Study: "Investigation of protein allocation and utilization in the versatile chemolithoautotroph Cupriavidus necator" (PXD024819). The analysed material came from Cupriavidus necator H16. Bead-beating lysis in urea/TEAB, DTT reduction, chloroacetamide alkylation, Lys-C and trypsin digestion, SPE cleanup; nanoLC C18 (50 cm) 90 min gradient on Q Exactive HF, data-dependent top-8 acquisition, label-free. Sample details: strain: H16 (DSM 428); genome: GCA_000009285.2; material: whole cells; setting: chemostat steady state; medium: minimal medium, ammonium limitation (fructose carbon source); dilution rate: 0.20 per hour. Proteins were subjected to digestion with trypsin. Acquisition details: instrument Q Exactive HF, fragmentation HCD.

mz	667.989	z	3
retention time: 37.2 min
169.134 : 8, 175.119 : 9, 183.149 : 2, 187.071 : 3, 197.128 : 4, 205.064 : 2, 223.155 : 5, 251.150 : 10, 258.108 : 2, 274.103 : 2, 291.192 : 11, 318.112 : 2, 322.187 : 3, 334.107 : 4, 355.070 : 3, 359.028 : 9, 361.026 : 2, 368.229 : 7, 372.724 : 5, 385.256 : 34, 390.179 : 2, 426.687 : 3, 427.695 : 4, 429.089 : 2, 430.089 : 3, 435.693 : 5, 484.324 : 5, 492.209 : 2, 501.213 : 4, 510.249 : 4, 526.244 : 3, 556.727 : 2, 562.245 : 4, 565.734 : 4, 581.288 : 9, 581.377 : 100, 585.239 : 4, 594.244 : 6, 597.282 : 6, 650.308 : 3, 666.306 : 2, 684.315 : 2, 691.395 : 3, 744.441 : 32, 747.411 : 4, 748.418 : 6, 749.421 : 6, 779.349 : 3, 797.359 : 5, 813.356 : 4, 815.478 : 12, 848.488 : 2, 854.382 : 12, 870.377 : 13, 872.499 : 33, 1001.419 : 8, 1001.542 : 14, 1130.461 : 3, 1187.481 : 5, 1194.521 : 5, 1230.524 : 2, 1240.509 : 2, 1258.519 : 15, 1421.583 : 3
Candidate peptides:
1) HLAGM(+15.99)ASEGMEGAYPVPLR, weak
2) HLAGMASEGM(+15.99)EGAYPVPLR, very weak
Too few site-determining ions to place the modification firmly.
Species: Cupriavidus necator
Measured neutral mass: 2000.945 Da
Fragment assignments under the best match:
y1+: 175.119
y3+: 385.256
y4+: 484.324
y5+: 581.377
y5++: 291.192
y6+: 744.441
y6++: 372.724
y7+: 815.478
y8+: 872.499
y9+: 1001.542
b2+: 251.150
b3+: 322.187
b5+: 526.244
b6+: 597.282
b7+: 684.315
b8+: 813.356
b9+: 870.377
b9++: 435.693
b10+: 1001.419
b10++: 501.213
b11+: 1130.461
b11++: 565.734
b12+: 1187.481
b12++: 594.244
b13+: 1258.519
b14+: 1421.583
y3-NH3+: 368.229
b7-H2O+: 666.306
b9-H2O++: 426.687
b10-H2O++: 492.209
b11-H2O++: 556.727
b12-H2O++: 585.239
b13-CH4SO+: 1194.521
b13-H2O+: 1240.509
a2+: 223.155
a13+: 1230.524
internal PV-CO: 169.134
internal EG: 187.071
internal PV: 197.128
internal GM(+15.99): 205.064
internal EGA: 258.108
internal SEG: 274.103
internal EGM: 318.112